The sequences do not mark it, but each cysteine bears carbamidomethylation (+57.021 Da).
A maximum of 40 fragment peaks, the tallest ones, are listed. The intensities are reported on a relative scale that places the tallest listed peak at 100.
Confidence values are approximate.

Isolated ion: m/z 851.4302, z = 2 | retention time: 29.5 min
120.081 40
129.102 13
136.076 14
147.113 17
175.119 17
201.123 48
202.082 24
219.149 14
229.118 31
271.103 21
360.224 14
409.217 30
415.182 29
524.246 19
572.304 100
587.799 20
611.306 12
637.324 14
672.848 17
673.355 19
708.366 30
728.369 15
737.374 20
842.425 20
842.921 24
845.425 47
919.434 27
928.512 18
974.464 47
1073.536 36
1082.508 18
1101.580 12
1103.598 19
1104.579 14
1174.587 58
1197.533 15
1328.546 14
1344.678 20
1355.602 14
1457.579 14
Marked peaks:
  175.12 y1 +R
  409.22 y3 +SF
  524.25 y4 +D
  637.32 y5 +I
  708.37 y6 +A
  845.43 y7 +H
  974.46 y8 +E
  1073.54 y9 +V
  1174.59 y10 +T
  587.80 y10++
  1344.68 y12 +GL
  672.85 y12++
  737.37 y13++ +Q[Deamidated]
  229.12 b2 +DL
  415.18 b4 +Q[Deamidated]G
  728.37 b7 +LTV
  611.31 b6-H2O
  201.12 a2
  842.43 precursor-H2O++
  842.92 precursor-NH3++
  120.08 F immonium
  673.36 y12++ isotope
ID: DLQ[Deamidated]GLTVEHAIDSFR
ID confidence: very high, 99%
Close rivals: none
Modifications: deamidation on Q3
Chemical formula: C74H116N20O26
Theoretical neutral mass: 1700.8370 Da
Mass error: +5.2 ppm
Matched intensity: 62%
Bonds covered: 12 of 14
Species: Homo sapiens
Stretches of unproven order: D1-L2, S13-F14

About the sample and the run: The sample is from Homo sapiens. Sample conditions: run type: fraction series; strain: HEK293; material: cells; fraction: 07. Proteins were proteolysed with trypsin. Which fragmentation method? HCD.